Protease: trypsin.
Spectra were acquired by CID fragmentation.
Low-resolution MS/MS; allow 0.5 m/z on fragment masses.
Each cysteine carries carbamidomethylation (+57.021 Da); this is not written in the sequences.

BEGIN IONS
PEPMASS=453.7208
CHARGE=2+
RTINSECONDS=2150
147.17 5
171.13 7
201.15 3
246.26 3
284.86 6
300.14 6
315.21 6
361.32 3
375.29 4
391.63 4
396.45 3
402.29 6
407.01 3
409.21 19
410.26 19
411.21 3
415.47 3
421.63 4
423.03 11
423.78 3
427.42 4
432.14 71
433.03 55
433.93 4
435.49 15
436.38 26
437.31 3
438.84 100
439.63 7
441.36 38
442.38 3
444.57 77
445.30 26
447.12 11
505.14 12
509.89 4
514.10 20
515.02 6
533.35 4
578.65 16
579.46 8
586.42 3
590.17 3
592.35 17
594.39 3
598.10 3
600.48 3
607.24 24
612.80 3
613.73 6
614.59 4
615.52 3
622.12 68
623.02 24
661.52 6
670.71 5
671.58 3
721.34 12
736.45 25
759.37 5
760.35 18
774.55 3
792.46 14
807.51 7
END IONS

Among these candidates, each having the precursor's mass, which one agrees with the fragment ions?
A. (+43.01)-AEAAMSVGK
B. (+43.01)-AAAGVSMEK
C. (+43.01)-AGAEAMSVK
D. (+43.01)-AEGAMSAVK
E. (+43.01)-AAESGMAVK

Select E ((+43.01)-AAESGMAVK). Ion types: b and y; matched: 6 for A, 7 for B, 6 for C, 7 for D and 13 for E.

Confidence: probable, 90%
Marked peaks: prec-H2O++ at 444.57, b8 at 760.35, y6 at 592.35, y8 at 792.46, y7 at 721.34, b4 at 402.29, b3 at 315.21, y1 at 147.17, y2 at 246.26, b6 at 590.17